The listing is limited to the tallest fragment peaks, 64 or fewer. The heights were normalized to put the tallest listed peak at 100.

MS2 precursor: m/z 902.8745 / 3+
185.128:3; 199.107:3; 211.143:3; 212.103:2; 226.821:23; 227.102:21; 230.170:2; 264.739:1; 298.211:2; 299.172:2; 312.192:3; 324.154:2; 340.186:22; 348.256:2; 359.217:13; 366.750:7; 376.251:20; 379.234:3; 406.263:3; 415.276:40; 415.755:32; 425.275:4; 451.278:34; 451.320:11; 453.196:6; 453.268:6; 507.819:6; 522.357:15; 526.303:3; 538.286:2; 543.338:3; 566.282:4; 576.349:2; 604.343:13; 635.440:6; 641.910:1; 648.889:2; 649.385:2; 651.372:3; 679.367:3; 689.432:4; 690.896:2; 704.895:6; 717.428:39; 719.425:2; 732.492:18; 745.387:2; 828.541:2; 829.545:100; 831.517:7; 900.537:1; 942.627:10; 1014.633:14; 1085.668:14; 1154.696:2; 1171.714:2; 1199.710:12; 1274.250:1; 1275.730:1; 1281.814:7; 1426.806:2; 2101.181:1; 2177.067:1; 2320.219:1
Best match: [TMTpro]-APMILALANPEPEILPPLAK[TMTpro]
Estimated confidence: 0.99
Modified residues: a TMTpro tag on the N-terminus and a TMTpro tag on K20
Calculated monoisotopic mass: 2705.6051 Da
Measured neutral mass: 2705.602 Da
Order taken from the database: P2-M3, L5-L7, P10-E11, P12-I14
Annotation:
185.128 int LA
199.107 int PE-CO
211.143 int LP
212.103 int NP
227.102 int PE
298.211 int ILA
299.172 int LAN
324.154 int PEP
340.186 int PEI
348.256 a1
366.750 y4++
376.251 b1
379.234 int PPLA
415.276 y5++
451.320 y1
453.196 int PEPE
453.268 int PEIL
522.357 y2
526.303 int PMILA
566.282 int PEPEI
576.349 a3
604.343 b3
635.440 y3
679.367 int PEPEIL
689.432 a4
717.428 b4
732.492 y4
829.545 y5
942.627 y6
1014.633 b7
1085.668 b8
1171.714 a9
1199.710 b9
1281.814 y9

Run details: The digest was prepared with trypsin. MS instrument: Orbitrap Fusion Lumos.